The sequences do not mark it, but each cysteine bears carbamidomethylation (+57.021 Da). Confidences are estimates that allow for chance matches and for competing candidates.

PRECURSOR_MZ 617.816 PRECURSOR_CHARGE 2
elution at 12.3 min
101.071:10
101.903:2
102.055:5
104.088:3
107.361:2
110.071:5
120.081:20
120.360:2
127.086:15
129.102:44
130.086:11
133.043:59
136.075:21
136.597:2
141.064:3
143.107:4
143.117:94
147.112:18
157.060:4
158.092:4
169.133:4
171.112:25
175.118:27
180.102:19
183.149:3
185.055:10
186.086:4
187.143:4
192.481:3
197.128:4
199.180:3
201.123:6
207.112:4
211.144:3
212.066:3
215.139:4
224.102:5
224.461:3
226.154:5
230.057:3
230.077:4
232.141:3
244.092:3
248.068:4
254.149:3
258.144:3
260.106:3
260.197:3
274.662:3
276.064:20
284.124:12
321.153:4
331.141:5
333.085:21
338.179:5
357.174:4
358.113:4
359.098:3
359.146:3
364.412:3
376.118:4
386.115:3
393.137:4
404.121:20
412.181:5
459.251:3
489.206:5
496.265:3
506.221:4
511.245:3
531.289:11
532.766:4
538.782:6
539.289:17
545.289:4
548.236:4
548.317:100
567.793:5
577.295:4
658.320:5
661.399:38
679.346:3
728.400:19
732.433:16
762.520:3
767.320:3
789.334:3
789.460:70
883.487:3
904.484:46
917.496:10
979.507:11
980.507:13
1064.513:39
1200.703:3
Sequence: AVCDGALPIYR, 99%
From protein: Thioredoxin reductase (trrA, Q54UU8)
Position in protein: 145-155
Precursor neutral mass: 1233.617 Da
Termini: one end was not made by the enzyme
Order not fixed by the main ion series: A1-V2, P8-I9
Peaks accounted for: 133.04 (immonium C(cam)) | 136.08 (immonium Y) | 143.12 (a2+) | 158.09 (y1-NH3+) | 171.11 (b2+) | 175.12 (y1+) | 183.15 (int. LP-CO) | 211.14 (int. LP) | 244.09 (int. DGA) | 248.07 (int. CD-CO) | 260.11 (int. VC) | 276.06 (int. CD) | 321.15 (y2-NH3+) | 331.14 (b3+) | 333.09 (int. CDG) | 338.18 (y2+) | 357.17 (int. DGAL) | 404.12 (int. CDGA) | 531.29 (y4-NH3+) | 532.77 (y9++) | 548.32 (y4+) | 661.40 (y5+) | 732.43 (y6+) | 789.46 (y7+) | 904.48 (y8+) | 1064.51 (y9+)

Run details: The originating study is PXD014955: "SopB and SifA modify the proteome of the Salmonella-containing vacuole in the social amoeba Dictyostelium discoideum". The study covers Dictyostelium discoideum and Salmonella enterica subsp. enterica serovar Typhimurium str. 14028S. Sample details: fraction: gel slice 7. Proteolytic enzyme: trypsin. Mass spectrometer: Q Exactive. Fragmentation method: HCD.